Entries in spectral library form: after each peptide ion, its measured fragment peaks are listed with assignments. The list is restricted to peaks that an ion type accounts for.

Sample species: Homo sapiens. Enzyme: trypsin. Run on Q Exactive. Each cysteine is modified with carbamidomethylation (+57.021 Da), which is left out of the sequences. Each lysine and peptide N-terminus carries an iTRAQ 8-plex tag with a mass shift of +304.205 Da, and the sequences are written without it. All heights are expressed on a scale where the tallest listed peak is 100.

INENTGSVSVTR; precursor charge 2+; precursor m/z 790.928
112.09;10[imm(R-NH3)] 158.09;22[y(1)-NH3] 175.12;80[y(1)] 259.14;26[y(2)-NH3] 276.17;18[y(2)]
305.21;48[tag ion] 390.30;30[a(1)] 418.29;100[b(1)] 445.24;10[y(4)-NH3] 462.27;21[y(4)]
532.34;27[b(2)] 561.34;12[y(5)] 633.39;10[a(3)] 648.37;10[y(6)] 661.38;21[b(3)]
705.39;29[y(7)] 775.42;10[b(4)] 782.42;22[precursor-NH3++] 806.44;29[y(8)] 876.47;8[b(5)]
903.46;9[y(9)-NH3] 920.48;44[y(9)] 1002.52;11[b(7)-H2O] 1020.52;9[b(7)] 1031.52;10[y(10)-H2O]
1049.52;28[y(10)] 1119.58;4[b(8)] 1145.56;8[y(11)-H2O] 1146.54;24[y(11)-NH3] 1163.57;96[y(11)]
1188.62;10[b(9)-H2O]
Assignment confidence: very high, 99%

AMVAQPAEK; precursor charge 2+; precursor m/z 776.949
101.07;3[imm(Q)] 104.05;13[imm(M)] 298.14;7[internal-PAE] 305.21;35[tag ion] 348.25;5[a(1)]
376.25;100[b(1)] 451.32;77[y(1)] 479.29;19[a(2)] 507.29;86[b(2)] 580.36;11[y(2)]
606.36;52[b(3)] 677.39;41[b(4)] 748.45;62[y(4)] 768.44;3[precursor-NH3++] 805.45;39[b(5)]
858.49;4[y(5)-H2O] 859.48;8[y(5)-NH3] 947.54;10[y(6)]
Assignment confidence: very high, 99%

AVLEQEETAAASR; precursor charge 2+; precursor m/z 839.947
101.07;3[imm(Q)] 102.06;4[imm(E)] 112.09;6[imm(R-NH3)] 158.09;9[y(1)-NH3] 175.12;31[y(1)]
245.12;6[y(2)-NH3] 262.15;5[y(2)] 316.16;4[y(3)-NH3] 333.19;4[y(3)] 348.25;9[a(1)]
376.25;100[b(1)] 404.23;5[y(4)] 447.32;13[a(2)] 475.32;38[b(2)] 560.40;4[a(3)]
576.31;16[y(6)] 588.40;15[b(3)] 705.35;10[y(7)] 717.44;10[b(4)] 831.44;4[precursor-NH3++]
834.39;7[y(8)] 845.49;6[b(5)] 944.45;4[y(9)-H2O] 945.44;5[y(9)-NH3] 962.45;15[y(9)]
974.54;5[b(6)] 1073.48;5[y(10)-H2O] 1091.49;15[y(10)] 1204.58;26[y(11)] 1303.65;24[y(12)]
Assignment confidence: very high, 99%

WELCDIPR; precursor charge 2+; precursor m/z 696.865
102.06;7[imm(E)] 112.09;10[imm(R-NH3)] 133.04;5[imm(C(cam))] 157.11;3[y(1)-H2O] 158.09;15[y(1)-NH3]
159.09;7[imm(W)] 175.12;79[y(1)] 255.14;45[y(2)-NH3] 272.17;51[y(2)] 368.23;7[y(3)-NH3]
385.26;100[y(3)] 389.15;19[internal-LCD] 463.29;15[a(1)] 491.29;15[b(1)] 500.28;8[y(4)]
518.19;5[internal-ELCD] 592.34;3[a(2)] 620.33;22[b(2)] 660.31;12[y(5)] 733.42;10[b(3)]
773.40;31[y(6)] 884.43;5[y(7)-H2O] 902.44;24[y(7)] 1008.47;29[b(5)]
Assignment confidence: very high, 99%

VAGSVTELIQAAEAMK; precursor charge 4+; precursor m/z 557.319
101.07;12[imm(Q)] 102.06;25[imm(E)] 104.05;22[imm(M)] 143.08;7[internal-AA] 172.11;7[internal-QA-CO]
173.09;7[internal-AE-CO] 183.08;4[internal-AE-H2O] 183.11;5[internal-VT-H2O] 199.18;11[internal-LI-CO] 200.10;11[internal-QA]
201.09;18[internal-AE] 201.12;4[internal-VT] 203.10;7[internal-TE-CO] 213.09;6[internal-TE-H2O] 215.14;6[internal-EL-CO]
225.12;5[internal-EL-H2O] 227.17;5[internal-LI] 231.10;29[internal-TE] 242.15;17[internal-IQ] 243.13;5[internal-EL]
254.11;5[internal-AAE-H2O] 271.14;7[internal-QAA] 272.12;12[internal-AAE] 291.68;6[y(2)++] 305.21;24[tag ion]
313.19;7[internal-IQA] 343.16;4[internal-AAEA] 344.18;15[internal-TEL] 355.23;7[internal-LIQ] 376.28;8[a(1)]
404.28;77[b(1)] 451.32;100[y(1)] 475.32;23[b(2)] 517.78;4[y(7)-H2O++] 532.34;29[b(3)]
582.36;42[y(2)] 591.38;10[a(4)] 601.36;48[b(4)-H2O] 619.37;46[b(4)] 653.39;33[y(3)]
690.44;5[a(5)] 700.43;13[b(5)-H2O] 718.43;18[b(5)] 764.42;4[y(4)-H2O] 782.43;16[y(4)]
801.47;12[b(6)-H2O] 819.49;7[b(6)] 853.47;12[y(5)] 924.51;11[y(6)] 930.52;9[b(7)-H2O]
948.53;37[b(7)] 1035.54;4[y(7)-NH3] 1043.59;5[b(8)-H2O] 1061.61;21[b(8)] 1174.70;6[b(9)]
Assignment confidence: very high, 99%

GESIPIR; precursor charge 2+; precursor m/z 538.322
112.09;11[imm(R-NH3)] 157.11;6[y(1)-H2O] 158.09;20[y(1)-NH3] 175.12;100[y(1)] 271.18;8[y(2)-NH3]
288.20;5[y(2)] 362.23;16[b(1)] 368.23;47[y(3)-NH3] 385.26;25[y(3)] 463.28;5[a(2)]
491.27;14[b(2)] 550.31;5[a(3)] 560.30;15[b(3)-H2O] 578.31;33[b(3)] 585.37;23[y(5)]
673.38;16[b(4)-H2O] 691.39;20[b(4)]
Assignment confidence: very high, 99%